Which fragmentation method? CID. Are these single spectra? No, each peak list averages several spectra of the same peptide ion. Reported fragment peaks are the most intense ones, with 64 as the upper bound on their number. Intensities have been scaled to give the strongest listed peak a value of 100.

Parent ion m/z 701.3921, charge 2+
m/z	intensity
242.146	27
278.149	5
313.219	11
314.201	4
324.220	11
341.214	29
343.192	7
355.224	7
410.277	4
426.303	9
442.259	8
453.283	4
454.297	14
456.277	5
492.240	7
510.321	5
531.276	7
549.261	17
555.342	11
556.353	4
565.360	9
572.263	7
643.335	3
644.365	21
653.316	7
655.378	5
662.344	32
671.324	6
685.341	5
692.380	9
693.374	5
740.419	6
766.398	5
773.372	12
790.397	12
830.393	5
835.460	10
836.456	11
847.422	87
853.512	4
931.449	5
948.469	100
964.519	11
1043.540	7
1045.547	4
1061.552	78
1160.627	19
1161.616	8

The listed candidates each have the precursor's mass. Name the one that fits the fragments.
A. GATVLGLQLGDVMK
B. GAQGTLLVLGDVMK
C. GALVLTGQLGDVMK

C

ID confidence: firm
Annotation: 242.146: b3, 278.149: y2, 313.219: a4, 314.201: internal VLT, 341.214: b4, 426.303: a5, 454.297: b5, 492.240: y4, 531.276: y10(2+), 549.261: y5, 555.342: b6, 556.353: b6 M+1, 662.344: y6, 692.380: precursor-H2O(2+), 740.419: b8, 773.372: y7-NH3, 790.397: y7, 830.393: y8-NH3, 847.422: y8, 853.512: b9, 931.449: y9-NH3, 948.469: y9, 1043.540: y10-H2O, 1061.552: y10, 1160.627: y11, 1161.616: y11 M+1